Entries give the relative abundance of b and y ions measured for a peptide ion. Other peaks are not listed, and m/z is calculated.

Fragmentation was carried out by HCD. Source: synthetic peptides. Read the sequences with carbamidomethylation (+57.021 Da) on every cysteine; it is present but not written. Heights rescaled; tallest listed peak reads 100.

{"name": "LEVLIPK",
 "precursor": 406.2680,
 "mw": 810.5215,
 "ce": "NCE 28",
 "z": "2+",
 "mzs": [147.1128, 243.1339, 244.1656, 342.2024, 357.2496, 470.3337, 569.4021, 698.4447],
 "intensities": [7, 52, 100, 20, 10, 13, 57, 32],
 "assignment": ["y1", "b2", "y2", "b3", "y3", "y4", "y5", "y6"]}

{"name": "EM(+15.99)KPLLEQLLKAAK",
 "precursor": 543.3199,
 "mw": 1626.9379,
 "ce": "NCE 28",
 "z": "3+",
 "mzs": [147.1128, 218.1499, 265.6867, 277.0853, 289.1870, 308.1622, 322.2287, 364.7042, 386.2580, 405.1802, 417.2820, 429.2255, 450.7793, 493.2548, 502.2330, 507.3213, 530.3661, 549.7968, 563.8633, 606.3389, 612.3897, 615.3171, 643.4501, 670.3864, 676.4372, 705.9049, 728.4011, 741.4235, 749.9549, 771.5087, 857.4437, 900.5513, 985.5023, 1013.6354, 1098.5863, 1211.6704, 1223.7722],
 "intensities": [23, 7, 4, 13, 17, 1, 11, 2, 22, 1, 23, 5, 17, 6, 1, 14, 62, 4, 5, 1, 100, 3, 41, 1, 45, 3, 4, 9, 3, 25, 3, 14, 2, 4, 1, 1, 1],
 "assignment": ["y1", "y2", "y5^2+", "b2", "y3", "b5^2+", "y6^2+", "b6^2+", "y7^2+", "b3", "y4", "b7^2+", "y8^2+", "b8^2+", "b4", "y9^2+", "y5", "b9^2+", "y10^2+", "b10^2+", "y11^2+", "b5", "y6", "b11^2+", "y12^2+", "b12^2+", "b6", "b13^2+", "y13^2+", "y7", "b7", "y8", "b8", "y9", "b9", "b10", "y11"]}

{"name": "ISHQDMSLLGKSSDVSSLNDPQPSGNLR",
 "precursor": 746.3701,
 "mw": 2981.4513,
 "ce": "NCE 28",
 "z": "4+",
 "mzs": [175.1190, 201.1234, 288.2030, 322.1797, 338.1823, 434.7354, 546.2994, 581.2678, 643.3522, 692.8444, 692.8481, 712.3083, 742.3786, 750.3616, 771.4108, 799.3403, 799.8921, 799.8958, 843.4081, 843.4118, 868.4636, 886.9241, 886.9278, 912.4244, 943.4698, 983.4905, 1000.4913, 1025.5084, 1058.0048, 1097.5334],
 "intensities": [11, 13, 3, 17, 4, 20, 7, 4, 100, 3, 3, 10, 3, 11, 7, 6, 9, 9, 9, 9, 35, 8, 8, 9, 6, 5, 7, 13, 11, 5],
 "assignment": ["y1", "b2", "y2", "y6^2+", "b3", "y8^2+", "y5", "b5", "y6", "y13^2+", "b13^2+", "b6", "y14^2+", "b14^2+", "y7", "b7", "y15^2+", "b15^2+", "y16^2+", "b16^2+", "y8", "y17^2+", "b17^2+", "b8", "b18^2+", "y9", "b19^2+", "b9", "b20^2+", "y10"]}

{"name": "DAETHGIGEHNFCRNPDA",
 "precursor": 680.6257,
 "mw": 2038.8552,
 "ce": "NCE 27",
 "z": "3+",
 "mzs": [187.0713, 302.1347, 316.1139, 417.1616, 524.2281, 565.7435, 572.2787, 581.2496, 724.3260, 732.3093, 743.8282, 812.8497, 862.8815, 869.8712, 879.3777, 910.3901],
 "intensities": [69, 49, 35, 25, 59, 26, 17, 85, 24, 36, 90, 89, 100, 32, 56, 31],
 "assignment": ["b2", "y3", "b3", "b4", "b10^2+", "y9^2+", "y5", "b11^2+", "b7", "y6", "y13^2+", "b14^2+", "y15^2+", "b15^2+", "y7", "b9"]}